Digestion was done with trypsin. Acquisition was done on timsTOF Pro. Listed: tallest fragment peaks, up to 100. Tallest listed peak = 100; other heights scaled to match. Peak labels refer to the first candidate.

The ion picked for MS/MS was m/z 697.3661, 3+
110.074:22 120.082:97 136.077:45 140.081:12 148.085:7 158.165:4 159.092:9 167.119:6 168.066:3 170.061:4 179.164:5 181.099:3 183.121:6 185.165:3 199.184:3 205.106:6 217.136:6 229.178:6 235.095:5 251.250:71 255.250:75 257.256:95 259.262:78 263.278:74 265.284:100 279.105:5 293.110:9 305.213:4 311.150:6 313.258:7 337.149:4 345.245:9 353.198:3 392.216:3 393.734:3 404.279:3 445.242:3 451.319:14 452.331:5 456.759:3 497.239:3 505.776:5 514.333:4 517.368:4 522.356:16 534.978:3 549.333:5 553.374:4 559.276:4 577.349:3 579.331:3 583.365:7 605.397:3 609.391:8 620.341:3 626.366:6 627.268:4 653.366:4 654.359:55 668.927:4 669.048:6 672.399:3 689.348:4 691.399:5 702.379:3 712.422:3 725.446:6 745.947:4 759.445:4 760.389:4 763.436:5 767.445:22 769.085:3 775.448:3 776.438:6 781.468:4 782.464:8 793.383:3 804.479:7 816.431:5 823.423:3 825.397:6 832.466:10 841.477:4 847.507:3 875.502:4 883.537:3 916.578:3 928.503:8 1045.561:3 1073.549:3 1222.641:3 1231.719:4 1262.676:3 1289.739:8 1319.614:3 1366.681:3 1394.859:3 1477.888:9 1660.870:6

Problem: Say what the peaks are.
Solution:
y1 +K(+304.21): 451.32
y2 +A: 522.36
y5 +DGF: 841.48
y7 +GF: 1045.56
b3 +(+304.21)-MFA: 654.36
b4 +I: 767.45
a3: 626.37
imm F: 120.08
imm Y: 136.08
intact tag: 305.21

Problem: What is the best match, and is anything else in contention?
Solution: {"(+304.21)-MFAIYDGFDGFAK(+304.21)": "99%"}

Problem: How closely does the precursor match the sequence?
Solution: Using the theoretical m/z of 697.3686, one obtains an error of -3.6 ppm.